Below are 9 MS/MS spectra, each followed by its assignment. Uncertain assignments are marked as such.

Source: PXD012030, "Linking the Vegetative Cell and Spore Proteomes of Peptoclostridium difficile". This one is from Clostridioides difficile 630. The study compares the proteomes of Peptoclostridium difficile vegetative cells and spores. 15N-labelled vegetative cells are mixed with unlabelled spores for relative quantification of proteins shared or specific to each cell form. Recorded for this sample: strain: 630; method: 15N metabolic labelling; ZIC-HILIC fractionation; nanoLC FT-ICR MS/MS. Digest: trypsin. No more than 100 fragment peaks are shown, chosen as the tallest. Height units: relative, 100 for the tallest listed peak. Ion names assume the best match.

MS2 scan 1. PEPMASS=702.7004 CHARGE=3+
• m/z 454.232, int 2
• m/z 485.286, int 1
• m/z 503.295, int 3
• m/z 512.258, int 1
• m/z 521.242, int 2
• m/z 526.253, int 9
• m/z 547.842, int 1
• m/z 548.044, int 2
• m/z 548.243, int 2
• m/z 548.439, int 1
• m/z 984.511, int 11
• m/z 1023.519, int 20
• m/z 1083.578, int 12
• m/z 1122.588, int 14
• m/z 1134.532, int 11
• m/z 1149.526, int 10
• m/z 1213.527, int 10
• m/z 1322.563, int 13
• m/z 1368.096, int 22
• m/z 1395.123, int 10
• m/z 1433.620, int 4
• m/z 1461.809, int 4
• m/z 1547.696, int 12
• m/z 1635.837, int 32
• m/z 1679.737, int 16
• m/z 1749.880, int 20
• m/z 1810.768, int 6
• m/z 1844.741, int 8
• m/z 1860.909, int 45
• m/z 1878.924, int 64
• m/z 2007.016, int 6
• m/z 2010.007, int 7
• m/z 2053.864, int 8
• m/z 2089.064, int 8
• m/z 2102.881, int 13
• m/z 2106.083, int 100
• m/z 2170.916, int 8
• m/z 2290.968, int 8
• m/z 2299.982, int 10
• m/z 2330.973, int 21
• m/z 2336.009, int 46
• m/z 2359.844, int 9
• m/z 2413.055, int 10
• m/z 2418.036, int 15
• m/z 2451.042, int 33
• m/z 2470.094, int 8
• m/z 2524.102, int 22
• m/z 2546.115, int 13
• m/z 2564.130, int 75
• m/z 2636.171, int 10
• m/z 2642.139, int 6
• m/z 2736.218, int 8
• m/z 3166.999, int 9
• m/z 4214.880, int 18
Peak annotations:
mz,ion
503.295,y4
1023.519,y8
512.258,y8^2
1122.588,y9
1635.837,y14
1749.880,y15
1878.924,y16
2007.016,y17
984.511,b9
1083.578,b10
485.286,y4-H2O
1860.909,y16-H2O
454.232,b4-NH3
2106.083,precursor
Interpretation: VKENPESSIVYEIDKNNK
Probability correct: 0.90
Also possible: none close

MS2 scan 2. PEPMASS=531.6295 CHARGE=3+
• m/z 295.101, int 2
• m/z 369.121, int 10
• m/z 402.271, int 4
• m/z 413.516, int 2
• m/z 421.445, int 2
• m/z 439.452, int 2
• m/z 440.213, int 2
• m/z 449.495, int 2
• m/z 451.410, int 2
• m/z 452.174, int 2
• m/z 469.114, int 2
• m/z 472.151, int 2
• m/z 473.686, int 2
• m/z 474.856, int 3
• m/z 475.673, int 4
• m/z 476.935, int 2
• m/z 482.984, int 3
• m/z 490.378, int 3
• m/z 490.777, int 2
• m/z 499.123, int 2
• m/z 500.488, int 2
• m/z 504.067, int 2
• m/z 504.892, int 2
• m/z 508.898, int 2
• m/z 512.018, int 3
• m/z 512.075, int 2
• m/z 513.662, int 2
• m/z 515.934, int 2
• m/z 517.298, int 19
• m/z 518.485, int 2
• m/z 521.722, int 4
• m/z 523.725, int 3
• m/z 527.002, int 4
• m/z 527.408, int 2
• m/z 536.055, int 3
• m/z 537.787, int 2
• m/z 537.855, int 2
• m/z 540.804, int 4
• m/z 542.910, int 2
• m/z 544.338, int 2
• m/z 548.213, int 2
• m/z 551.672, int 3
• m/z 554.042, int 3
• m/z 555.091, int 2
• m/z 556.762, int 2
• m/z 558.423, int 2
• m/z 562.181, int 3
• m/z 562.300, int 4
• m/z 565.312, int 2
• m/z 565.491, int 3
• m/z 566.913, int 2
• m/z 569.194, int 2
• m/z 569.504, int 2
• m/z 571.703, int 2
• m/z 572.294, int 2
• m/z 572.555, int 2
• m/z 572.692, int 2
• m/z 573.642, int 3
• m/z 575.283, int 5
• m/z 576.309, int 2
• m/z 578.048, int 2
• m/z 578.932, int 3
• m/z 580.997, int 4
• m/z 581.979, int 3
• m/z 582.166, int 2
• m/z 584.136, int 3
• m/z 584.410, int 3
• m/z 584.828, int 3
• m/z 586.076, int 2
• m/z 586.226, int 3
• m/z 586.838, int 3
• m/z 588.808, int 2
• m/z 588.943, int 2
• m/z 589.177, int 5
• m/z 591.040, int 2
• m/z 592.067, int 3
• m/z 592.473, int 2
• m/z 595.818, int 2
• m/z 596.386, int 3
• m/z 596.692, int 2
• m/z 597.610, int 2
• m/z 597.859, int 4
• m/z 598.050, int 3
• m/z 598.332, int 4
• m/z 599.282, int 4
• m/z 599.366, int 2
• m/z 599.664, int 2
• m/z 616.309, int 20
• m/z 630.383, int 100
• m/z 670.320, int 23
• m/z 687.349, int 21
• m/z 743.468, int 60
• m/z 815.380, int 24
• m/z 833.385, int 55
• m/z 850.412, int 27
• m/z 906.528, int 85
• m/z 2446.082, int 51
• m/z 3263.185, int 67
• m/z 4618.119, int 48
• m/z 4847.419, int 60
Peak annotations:
mz,ion
402.271,y4
517.298,y5
630.383,y6
743.468,y7
906.528,y8
616.309,b6
687.349,b7
850.412,b8
599.282,b6-NH3
670.320,b7-NH3
833.385,b8-NH3
Interpretation: APVSNFAYLIDAIAK
Probability correct: 0.90
Also possible: none close

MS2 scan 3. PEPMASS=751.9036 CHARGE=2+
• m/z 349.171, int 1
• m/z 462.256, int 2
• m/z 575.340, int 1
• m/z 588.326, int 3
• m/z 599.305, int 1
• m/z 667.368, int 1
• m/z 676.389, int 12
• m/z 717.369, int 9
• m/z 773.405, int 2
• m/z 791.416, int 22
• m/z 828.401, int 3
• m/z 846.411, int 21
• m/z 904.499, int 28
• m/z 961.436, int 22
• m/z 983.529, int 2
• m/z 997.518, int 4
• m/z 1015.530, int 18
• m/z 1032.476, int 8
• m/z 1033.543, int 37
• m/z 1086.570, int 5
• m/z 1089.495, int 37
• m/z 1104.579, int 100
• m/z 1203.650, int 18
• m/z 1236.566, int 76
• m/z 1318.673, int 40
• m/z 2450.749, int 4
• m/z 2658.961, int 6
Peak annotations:
mz,ion
349.171,y3
462.256,y4
575.340,y5
676.389,y6
791.416,y7
904.499,y8
1033.543,y9
1104.579,y10
1203.650,y11
1318.673,y12
599.305,b6
773.405,y7-H2O
1015.530,y9-H2O
1086.570,y10-H2O
Interpretation: LADVAELDTLLSDK
Probability correct: 0.99
Also possible: none close

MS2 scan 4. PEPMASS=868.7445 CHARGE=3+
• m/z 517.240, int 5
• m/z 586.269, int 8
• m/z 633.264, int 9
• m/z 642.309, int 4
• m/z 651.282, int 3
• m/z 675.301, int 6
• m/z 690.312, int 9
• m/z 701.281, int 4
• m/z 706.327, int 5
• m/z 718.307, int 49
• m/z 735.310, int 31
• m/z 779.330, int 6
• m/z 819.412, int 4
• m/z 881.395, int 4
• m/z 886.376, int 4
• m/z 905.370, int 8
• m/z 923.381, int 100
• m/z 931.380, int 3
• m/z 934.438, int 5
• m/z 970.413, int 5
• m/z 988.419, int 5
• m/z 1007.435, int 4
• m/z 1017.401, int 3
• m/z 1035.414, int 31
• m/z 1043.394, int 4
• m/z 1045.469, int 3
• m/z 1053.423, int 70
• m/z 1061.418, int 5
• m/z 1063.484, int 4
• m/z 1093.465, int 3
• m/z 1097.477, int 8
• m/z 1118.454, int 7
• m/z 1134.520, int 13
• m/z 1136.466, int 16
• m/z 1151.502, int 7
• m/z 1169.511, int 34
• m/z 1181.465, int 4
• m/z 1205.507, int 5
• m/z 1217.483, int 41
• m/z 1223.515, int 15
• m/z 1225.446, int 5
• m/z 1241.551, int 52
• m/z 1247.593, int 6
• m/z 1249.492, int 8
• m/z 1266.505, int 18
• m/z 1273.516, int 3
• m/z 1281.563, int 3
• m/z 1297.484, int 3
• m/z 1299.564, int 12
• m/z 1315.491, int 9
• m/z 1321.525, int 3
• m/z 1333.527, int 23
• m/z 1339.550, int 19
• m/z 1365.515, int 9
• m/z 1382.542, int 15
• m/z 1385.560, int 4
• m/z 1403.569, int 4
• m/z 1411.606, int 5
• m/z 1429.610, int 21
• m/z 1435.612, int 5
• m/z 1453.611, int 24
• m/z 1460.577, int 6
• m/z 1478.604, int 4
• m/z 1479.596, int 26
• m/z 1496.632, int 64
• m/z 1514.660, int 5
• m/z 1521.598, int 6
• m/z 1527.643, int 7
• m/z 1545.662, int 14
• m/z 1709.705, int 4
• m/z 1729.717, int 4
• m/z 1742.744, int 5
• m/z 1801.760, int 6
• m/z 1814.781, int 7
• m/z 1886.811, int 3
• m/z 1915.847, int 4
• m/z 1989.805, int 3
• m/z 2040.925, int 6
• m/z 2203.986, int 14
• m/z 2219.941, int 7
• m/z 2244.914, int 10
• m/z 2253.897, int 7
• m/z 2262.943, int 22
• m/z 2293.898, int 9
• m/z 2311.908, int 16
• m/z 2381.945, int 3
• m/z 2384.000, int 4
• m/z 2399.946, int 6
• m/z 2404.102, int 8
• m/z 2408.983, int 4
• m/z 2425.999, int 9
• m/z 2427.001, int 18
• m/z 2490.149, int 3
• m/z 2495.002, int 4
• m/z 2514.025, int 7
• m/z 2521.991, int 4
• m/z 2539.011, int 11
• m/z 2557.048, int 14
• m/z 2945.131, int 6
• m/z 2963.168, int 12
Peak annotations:
mz,ion
706.327,y6
819.412,y7
934.438,y8
1063.484,y9
1134.520,y10
2040.925,y17
2203.986,y18
2404.102,y20
1045.469,y9-H2O
Interpretation: ISTVYYEEDEKIAEDIVEDESK
Probability correct: 0.90
Also possible: none close

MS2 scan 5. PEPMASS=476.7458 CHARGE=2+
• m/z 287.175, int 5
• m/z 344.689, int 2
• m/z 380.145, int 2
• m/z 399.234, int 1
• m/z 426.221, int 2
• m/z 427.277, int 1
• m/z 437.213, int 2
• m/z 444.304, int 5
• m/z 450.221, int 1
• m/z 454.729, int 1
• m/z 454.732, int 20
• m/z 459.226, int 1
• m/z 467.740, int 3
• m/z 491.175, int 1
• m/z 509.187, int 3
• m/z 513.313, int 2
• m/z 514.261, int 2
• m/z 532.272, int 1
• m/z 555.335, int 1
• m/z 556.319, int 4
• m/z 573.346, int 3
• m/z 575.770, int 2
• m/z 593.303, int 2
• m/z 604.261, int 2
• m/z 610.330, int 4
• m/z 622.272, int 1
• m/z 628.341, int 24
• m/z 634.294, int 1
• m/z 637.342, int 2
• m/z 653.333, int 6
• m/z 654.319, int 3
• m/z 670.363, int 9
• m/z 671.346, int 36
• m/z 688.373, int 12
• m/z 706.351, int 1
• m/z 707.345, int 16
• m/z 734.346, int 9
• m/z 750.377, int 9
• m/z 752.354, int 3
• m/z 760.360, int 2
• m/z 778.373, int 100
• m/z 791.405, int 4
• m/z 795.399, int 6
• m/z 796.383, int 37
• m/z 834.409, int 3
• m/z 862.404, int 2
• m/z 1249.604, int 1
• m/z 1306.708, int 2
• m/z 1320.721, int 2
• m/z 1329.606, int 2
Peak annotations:
mz,ion
444.304,y3
573.346,y4
287.175,y4^2
688.373,y5
344.689,y5^2
426.221,y6^2
380.145,b3
509.187,b4
622.272,b5
778.373,b6
427.277,y3-NH3
555.335,y4-H2O
556.319,y4-NH3
670.363,y5-H2O
671.346,y5-NH3
834.409,y6-NH3
491.175,b4-H2O
604.261,b5-H2O
760.360,b6-H2O
750.377,a6
467.740,precursor-H2O^2
399.234,internal-ELR
514.261,internal-DELR
Interpretation: TYDELRR
Probability correct: 0.99
Also possible: none close

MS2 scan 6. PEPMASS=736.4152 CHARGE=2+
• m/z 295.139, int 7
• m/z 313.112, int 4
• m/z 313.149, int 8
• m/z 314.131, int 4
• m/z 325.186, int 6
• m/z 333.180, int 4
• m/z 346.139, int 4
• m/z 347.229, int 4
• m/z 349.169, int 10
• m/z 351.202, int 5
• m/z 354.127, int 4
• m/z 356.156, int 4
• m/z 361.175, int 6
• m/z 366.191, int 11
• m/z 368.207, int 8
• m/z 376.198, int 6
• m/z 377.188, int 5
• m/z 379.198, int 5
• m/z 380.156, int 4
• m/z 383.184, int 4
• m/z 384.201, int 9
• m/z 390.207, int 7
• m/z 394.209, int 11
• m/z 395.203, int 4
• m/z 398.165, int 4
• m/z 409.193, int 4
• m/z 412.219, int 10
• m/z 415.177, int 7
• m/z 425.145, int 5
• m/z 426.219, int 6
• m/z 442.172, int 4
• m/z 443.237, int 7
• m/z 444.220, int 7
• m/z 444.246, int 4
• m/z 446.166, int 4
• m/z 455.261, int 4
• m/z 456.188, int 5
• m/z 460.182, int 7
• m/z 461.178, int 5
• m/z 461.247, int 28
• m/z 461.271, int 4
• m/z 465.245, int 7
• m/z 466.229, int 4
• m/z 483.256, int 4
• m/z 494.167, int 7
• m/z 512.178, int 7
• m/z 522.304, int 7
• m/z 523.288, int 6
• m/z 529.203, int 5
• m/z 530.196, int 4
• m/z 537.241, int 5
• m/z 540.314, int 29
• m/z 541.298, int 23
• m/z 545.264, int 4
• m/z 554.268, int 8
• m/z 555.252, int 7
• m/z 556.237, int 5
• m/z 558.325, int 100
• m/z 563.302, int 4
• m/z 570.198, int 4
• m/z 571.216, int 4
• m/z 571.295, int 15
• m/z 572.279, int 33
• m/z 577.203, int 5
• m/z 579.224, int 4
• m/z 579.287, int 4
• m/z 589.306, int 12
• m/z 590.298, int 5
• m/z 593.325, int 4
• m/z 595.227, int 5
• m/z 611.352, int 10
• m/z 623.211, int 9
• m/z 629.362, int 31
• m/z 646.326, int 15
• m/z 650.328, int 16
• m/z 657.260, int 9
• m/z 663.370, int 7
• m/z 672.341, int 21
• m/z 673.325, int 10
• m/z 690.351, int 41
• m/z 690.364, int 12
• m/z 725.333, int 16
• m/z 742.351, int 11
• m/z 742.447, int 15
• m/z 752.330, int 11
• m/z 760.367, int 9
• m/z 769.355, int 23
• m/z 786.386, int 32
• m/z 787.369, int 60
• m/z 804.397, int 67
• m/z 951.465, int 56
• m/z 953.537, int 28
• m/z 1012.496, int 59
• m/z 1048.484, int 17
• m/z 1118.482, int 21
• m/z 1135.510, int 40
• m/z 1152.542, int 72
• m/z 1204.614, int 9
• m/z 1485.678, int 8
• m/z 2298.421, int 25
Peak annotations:
mz,ion
347.229,y3
461.271,y4
558.325,y5
629.362,y6
742.447,y7
953.537,y9
444.246,y4-NH3
540.314,y5-H2O
541.298,y5-NH3
611.352,y6-H2O
Interpretation: IELYPNIAPNTVK
Probability correct: 0.99
Also possible: none close

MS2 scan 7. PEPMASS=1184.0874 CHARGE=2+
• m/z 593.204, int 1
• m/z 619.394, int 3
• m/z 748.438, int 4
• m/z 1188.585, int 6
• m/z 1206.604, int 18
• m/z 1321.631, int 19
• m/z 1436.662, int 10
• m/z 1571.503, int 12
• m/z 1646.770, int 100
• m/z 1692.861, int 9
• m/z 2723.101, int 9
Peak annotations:
mz,ion
619.394,y5
748.438,y6
1206.604,y10
1321.631,y11
1436.662,y12
1188.585,y10-H2O
Interpretation: EYAILMPLDDEEAEEALIFR
Probability correct: 0.90
Also possible: none close

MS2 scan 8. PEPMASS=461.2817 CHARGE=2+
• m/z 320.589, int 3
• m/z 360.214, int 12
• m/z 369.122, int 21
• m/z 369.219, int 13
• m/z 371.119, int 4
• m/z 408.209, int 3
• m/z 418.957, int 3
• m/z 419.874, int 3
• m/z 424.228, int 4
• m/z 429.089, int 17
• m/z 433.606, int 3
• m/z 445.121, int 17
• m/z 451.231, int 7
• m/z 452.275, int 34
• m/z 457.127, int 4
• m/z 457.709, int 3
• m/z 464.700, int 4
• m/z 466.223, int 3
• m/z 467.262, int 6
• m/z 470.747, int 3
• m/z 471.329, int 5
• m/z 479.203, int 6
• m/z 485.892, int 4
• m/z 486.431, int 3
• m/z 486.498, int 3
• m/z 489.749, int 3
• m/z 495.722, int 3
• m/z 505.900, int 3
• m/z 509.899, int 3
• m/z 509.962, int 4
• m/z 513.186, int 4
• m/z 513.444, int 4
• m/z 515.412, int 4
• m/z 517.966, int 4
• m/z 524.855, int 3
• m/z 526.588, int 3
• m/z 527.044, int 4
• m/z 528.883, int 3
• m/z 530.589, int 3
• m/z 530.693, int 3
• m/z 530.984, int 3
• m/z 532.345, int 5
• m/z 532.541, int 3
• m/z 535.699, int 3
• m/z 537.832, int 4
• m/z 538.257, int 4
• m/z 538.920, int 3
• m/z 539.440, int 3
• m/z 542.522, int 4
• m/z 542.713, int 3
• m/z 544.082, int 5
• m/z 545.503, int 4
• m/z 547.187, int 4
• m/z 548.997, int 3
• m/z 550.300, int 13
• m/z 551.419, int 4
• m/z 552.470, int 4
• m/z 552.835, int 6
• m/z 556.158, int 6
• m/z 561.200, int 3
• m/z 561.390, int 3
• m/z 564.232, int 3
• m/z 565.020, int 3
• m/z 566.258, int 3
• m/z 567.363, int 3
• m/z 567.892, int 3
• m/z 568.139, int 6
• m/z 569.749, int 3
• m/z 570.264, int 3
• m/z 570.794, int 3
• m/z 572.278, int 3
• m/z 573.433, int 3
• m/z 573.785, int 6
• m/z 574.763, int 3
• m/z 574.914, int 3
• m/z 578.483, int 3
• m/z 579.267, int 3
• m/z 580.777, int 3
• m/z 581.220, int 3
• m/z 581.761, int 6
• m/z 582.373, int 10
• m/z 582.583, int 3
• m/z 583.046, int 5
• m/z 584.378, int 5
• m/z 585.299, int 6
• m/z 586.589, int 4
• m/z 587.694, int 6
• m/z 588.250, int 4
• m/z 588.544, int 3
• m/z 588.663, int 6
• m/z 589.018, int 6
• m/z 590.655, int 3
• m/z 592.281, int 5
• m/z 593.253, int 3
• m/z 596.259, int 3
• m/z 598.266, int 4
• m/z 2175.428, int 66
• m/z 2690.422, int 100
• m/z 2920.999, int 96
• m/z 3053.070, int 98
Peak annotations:
mz,ion
471.329,y4
369.219,y6^2
451.231,b4
550.300,b5
360.214,y6-H2O^2
452.275,precursor-H2O^2
Interpretation: IAHEVKPK
Probability correct: 0.80
Also possible: none close

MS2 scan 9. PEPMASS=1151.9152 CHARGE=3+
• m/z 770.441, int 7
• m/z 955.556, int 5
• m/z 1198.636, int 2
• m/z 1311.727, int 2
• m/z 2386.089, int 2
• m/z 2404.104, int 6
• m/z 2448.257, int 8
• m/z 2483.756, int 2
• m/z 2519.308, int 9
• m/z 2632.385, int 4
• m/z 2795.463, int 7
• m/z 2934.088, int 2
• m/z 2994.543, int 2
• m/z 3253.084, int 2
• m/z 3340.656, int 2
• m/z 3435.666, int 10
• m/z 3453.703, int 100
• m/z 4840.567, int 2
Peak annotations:
mz,ion
770.441,y7
955.556,y9
1198.636,y11
1311.727,y12
2448.257,y22
2519.308,y23
2632.385,y24
2795.463,y25
3453.703,precursor
Interpretation: DEVDAEYIAHETEVLTQQALNEGKPANIVEK
Probability correct: 0.90
Also possible: none close